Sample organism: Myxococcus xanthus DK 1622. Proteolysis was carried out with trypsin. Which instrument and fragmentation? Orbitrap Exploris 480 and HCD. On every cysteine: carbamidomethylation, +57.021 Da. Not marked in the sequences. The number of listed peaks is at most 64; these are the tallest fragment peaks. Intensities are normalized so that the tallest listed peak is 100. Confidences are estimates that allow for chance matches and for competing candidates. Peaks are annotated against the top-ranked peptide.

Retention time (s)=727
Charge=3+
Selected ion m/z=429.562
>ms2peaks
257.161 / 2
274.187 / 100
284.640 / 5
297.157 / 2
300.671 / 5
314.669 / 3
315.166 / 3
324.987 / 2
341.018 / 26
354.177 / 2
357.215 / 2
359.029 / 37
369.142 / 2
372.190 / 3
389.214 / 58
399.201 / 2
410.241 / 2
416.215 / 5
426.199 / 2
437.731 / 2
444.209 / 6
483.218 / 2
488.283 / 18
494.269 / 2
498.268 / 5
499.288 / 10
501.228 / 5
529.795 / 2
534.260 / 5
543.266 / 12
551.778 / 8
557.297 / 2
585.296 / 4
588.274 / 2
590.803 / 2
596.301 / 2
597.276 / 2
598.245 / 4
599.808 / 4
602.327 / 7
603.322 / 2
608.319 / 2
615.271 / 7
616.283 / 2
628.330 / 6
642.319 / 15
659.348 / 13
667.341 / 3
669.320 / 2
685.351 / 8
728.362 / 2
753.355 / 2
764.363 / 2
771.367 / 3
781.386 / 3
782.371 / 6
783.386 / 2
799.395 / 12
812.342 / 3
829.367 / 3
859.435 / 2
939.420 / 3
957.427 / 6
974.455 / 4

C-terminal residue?
Arginine, i.e. R.

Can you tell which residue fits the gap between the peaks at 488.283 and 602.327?
Observed difference: 114.044. Matching residue: asparagine (N). Residue mass: 114.043.

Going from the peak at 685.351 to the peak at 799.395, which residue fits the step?
Gap: 114.044 | Match: asparagine (N) | Residue mass: 114.043

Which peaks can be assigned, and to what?
| m/z | ion |
|---|---|
| 257.161 | y2-NH3 |
| 274.187 | y2 |
| 314.669 | b6 2+ |
| 315.166 | int. KDA |
| 357.215 | int. LKD |
| 372.190 | y3-NH3 |
| 389.214 | y3 |
| 410.241 | b4-H2O |
| 444.209 | int. KDAE |
| 488.283 | y4 |
| 499.288 | b5 |
| 543.266 | y10-NH3 2+ |
| 551.778 | y10 2+ |
| 585.296 | y5-NH3 |
| 599.808 | y11-NH3 2+ |
| 602.327 | y5 |
| 608.319 | y11 2+ |
| 628.330 | b6 |
| 642.319 | y6-NH3 |
| 659.348 | y6 |
| 667.341 | b7-H2O |
| 685.351 | b7 |
| 771.367 | y7-NH3 |
| 781.386 | b8-H2O |
| 782.371 | b8-NH3 |
| 799.395 | b8 |
| 859.435 | y8 |
| 957.427 | y9-NH3 |
| 974.455 | y9 |

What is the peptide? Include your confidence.
ALKDAEGNVDVR
ID confidence: firm
Close rivals: none close

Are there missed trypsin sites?
Total missed: 1 (after K3).

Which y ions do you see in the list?
y2, y3, y4, y5, y6, y8, y9, y10 and y11.

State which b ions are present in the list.
b5, b6, b7 and b8.